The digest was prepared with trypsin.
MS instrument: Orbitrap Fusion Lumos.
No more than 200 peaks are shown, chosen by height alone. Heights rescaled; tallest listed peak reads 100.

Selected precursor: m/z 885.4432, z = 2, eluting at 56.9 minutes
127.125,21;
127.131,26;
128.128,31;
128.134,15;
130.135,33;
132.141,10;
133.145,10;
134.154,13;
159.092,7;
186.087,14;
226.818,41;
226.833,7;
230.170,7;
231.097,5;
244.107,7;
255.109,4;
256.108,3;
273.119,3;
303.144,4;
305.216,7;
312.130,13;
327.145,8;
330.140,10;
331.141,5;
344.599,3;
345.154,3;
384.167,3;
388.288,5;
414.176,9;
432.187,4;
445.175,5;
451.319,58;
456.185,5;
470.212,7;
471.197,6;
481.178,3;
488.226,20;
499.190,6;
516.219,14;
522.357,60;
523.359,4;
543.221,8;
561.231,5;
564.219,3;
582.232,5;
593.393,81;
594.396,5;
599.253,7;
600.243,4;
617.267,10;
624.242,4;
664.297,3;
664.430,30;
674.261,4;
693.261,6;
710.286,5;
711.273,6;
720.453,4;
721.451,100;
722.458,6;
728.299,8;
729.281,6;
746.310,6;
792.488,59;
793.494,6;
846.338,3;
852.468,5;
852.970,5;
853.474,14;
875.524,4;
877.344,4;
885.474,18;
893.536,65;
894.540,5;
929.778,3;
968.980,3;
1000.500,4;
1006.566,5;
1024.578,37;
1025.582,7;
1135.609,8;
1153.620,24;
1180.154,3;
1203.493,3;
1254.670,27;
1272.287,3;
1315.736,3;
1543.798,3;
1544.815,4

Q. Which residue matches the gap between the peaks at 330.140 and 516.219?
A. Observed difference: 186.079. Matching residue: tryptophan (W). Residue mass: 186.079.

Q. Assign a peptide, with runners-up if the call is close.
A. NASGWTEMTAGAAAK[+304.2071]
Probability: 99%
Alternative assignments: none found

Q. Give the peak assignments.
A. 451.319 y1, 522.357 y2, 593.393 y3, 664.430 y4, 721.451 y5, 792.488 y6, 893.536 y7, 1024.578 y8, 1153.620 y9, 1254.670 y10, 186.087 b2, 273.119 b3, 330.140 b4, 516.219 b5, 617.267 b6, 746.310 b7, 877.344 b8, 875.524 y7-H2O, 1006.566 y8-H2O, 1135.609 y9-H2O, 255.109 b3-H2O, 312.130 b4-H2O, 499.190 b5-NH3, 599.253 b6-H2O, 600.243 b6-NH3, 728.299 b7-H2O, 729.281 b7-NH3, 488.226 a5, 231.097 int. TE, 244.107 int. GW, 327.145 int. GWT-H2O, 331.141 int. SGW, 345.154 int. GWT, 432.187 int. SGWT, 159.092 Imm-W, 305.216 cleaved tag, 127.125 reporter ion, 127.131 reporter ion, 128.128 reporter ion, 128.134 reporter ion, 130.135 reporter ion, 132.141 reporter ion, 133.145 reporter ion, 134.154 reporter ion, 523.359 y2 iso1, 594.396 y3 iso1, 722.458 y5 iso1, 793.494 y6 iso1, 894.540 y7 iso1, 1025.582 y8 iso1

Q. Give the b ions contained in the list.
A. b2, b3, b4, b5, b6, b7 and b8.

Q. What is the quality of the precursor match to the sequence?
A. m/z (calc) = 885.4442; error = -1.1 ppm.

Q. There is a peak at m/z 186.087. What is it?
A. At m/z 186.087: b2, corresponding to the first 2 residues (NA), charge 1+.